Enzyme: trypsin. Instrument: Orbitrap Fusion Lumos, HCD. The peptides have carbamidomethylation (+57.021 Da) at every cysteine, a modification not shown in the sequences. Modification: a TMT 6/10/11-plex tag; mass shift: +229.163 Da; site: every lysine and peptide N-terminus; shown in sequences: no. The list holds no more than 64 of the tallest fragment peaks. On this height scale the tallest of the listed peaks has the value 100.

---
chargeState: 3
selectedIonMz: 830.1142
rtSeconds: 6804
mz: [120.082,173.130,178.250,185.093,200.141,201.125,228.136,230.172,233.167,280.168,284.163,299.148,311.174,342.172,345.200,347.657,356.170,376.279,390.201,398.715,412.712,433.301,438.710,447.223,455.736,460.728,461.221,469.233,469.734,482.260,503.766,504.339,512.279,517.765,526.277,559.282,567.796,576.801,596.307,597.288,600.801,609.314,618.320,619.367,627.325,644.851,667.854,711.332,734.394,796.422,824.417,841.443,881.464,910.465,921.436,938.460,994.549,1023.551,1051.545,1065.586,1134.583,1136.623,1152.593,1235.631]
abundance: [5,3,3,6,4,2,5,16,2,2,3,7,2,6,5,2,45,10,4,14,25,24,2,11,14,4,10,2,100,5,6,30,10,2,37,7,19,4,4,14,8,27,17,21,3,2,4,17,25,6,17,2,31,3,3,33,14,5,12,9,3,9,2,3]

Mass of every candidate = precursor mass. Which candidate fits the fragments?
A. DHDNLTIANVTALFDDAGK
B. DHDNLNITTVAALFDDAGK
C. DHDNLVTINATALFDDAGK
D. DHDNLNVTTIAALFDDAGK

B, namely DHDNLNITTVAALFDDAGK.

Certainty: 99%
Peak assignments:
mz,ion
469.734,b6^2
356.170,b4^2
526.277,b7^2
938.460,b6
881.464,y6
504.339,y3
412.712,b5^2
734.394,y5
433.301,y2
619.367,y4
567.796,b8-18^2
711.332,b4
824.417,b5
618.320,b9-18^2
230.172,intact tag
994.549,y7
597.288,b3
1051.545,b7
461.221,b6-17^2
376.279,y1
1065.586,y8
1136.623,y9
299.148,b3^2
796.422,a5
345.200,b1
482.260,b2
228.136,int(NL)
120.082,Imm-F
1023.551,a7
576.801,b8^2
200.141,int(NL-28)
460.728,b6-18^2
667.854,b10-18^2
1134.583,b8-18
921.436,b6-17
910.465,a6
173.130,int(TV-28)
1235.631,b9-18
627.325,b9^2
517.765,b7-17^2
201.125,int(TV)
1152.593,b8
347.657,b4-17^2